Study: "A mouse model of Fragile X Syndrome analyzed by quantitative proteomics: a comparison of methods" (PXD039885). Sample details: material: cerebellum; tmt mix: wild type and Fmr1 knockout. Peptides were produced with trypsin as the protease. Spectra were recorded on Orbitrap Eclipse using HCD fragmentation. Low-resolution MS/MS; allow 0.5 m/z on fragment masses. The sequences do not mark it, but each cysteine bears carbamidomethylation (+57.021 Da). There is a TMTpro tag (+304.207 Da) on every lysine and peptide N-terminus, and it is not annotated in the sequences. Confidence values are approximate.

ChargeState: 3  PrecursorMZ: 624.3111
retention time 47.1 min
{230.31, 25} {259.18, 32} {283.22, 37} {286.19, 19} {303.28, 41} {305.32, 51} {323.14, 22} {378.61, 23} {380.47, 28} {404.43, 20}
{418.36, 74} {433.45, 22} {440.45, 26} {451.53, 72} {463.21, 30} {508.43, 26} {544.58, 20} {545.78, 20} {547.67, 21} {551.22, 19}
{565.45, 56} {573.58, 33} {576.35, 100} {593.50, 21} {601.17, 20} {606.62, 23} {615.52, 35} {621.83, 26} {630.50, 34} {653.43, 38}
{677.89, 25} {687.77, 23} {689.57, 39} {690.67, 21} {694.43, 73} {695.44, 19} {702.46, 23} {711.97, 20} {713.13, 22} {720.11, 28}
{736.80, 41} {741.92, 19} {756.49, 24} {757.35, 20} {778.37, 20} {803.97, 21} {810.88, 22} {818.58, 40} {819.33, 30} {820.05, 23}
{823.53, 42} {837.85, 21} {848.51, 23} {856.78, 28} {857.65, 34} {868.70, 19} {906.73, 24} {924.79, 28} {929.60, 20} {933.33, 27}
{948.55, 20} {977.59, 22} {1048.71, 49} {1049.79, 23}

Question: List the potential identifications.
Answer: LM[Oxidation]EETEELCLQR [confident, 99%]

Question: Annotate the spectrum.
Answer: 303.28 y2+, 576.35 y4+, 689.57 y5+, 818.58 y6+, 1048.71 y8+, 418.36 b1+, 565.45 b2+, 694.43 b3+, 823.53 b4+, 929.60 y7-H2O+, 690.67 y5+ isotope, 695.44 b3+ isotope, 1049.79 y8+ isotope

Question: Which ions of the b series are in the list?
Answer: b1, b2, b3 and b4.